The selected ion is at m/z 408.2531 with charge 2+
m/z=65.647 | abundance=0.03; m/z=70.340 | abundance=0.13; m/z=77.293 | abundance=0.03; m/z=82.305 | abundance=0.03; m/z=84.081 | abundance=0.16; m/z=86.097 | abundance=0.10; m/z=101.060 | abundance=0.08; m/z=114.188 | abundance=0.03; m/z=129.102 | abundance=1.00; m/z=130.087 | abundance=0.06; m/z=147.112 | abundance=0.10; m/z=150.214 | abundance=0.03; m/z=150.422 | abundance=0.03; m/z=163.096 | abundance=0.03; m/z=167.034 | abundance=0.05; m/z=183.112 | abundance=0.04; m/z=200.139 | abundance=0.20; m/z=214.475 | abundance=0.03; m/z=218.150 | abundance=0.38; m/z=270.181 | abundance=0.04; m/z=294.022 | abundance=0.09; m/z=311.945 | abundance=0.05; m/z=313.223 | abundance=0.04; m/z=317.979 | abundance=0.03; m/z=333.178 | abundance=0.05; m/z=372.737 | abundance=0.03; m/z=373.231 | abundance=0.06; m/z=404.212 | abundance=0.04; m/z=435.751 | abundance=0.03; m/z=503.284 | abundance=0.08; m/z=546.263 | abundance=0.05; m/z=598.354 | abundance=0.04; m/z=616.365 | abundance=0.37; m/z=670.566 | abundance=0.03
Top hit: AKLVADAK, probability 0.75; AKIVADAK, probability 0.20
Peak identities, taking the likeliest candidate: 84.081 is imm. K-NH3; 86.097 is imm. L/I; 129.102 is y1-H2O; 130.087 is y1-NH3; 147.112 is y1; 183.112 is b2-NH3; 200.139 is b2; 218.150 is y2; 313.223 is b3; 333.178 is y3; 372.737 is y7++; 404.212 is y4; 503.284 is y5; 598.354 is b6; 616.365 is y6

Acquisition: The material is from Flavobacterium johnsoniae. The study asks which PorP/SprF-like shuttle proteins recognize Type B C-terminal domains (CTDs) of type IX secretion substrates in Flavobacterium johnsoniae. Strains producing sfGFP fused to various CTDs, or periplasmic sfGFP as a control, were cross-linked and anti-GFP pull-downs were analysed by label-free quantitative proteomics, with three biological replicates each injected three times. Sample conditions: strain: CJ1827 (streptomycin-resistant derivative of ATCC 17061); material: cell lysate; medium: Casitone Yeast Extract (CYE); extract: anti-GFP co-immunoprecipitation after DSSO cross-linking. enzyme=trypsin. Acquired on Q Exactive Plus. These are deconvoluted peaks, so an ion of higher charge, the precursor included, can appear at its 1+ m/z.